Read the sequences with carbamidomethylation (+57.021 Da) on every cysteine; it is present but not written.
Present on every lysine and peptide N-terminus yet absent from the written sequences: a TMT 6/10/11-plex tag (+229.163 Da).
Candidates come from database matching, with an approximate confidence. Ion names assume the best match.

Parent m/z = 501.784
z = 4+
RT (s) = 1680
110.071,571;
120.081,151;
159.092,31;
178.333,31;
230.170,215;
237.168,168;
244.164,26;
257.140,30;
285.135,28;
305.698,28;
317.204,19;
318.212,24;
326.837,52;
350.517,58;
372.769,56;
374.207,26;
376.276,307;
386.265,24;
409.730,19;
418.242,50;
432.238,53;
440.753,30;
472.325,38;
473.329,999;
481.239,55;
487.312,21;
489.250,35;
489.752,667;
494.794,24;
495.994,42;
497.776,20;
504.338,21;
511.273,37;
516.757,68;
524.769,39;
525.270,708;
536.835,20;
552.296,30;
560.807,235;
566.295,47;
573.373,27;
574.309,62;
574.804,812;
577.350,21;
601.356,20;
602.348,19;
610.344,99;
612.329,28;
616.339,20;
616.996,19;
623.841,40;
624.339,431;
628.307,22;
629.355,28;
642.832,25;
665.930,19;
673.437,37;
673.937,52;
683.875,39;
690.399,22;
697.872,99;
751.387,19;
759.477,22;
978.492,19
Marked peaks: H immonium 110.071, F immonium 120.081, tag ion 230.170, y2²⁺ 237.168, FH-CO internal 257.140, FH internal 285.135, y3²⁺ 305.698, b6³⁺ 326.837, b7³⁺ 350.517, y1 376.276, b5²⁺ 432.238, y2 473.329, b6-NH3²⁺ 481.239, b6²⁺ 489.752, b11³⁺ 511.273, b7-NH3²⁺ 516.757, b7²⁺ 525.270, b8-NH3²⁺ 566.295, b8²⁺ 574.804, b3-NH3 612.329, b9²⁺ 624.339, b3 629.355, b10²⁺ 697.872, b6 978.492
Possible peptides:
1. RENPHDAVVFHPK (confident, 99%)
Modifications: only the fixed ones
Formula: C85[13C]8H144N24[15N]2O23
Theoretical neutral mass: 2003.1107 Da
Explained intensity: 80%
From protein: Porphobilinogen deaminase (HMBS, P08397)
Location: 116-128
Species: Homo sapiens
Observed mass: 2003.107 Da
Order not shown by the fragments: R1-N3, P4-H5

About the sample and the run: The sample under study is from Homo sapiens. Conditions of this sample: material: cultured cells. For digestion, trypsin was used. Fragmentation was carried out by HCD, with Orbitrap Fusion Lumos as the instrument.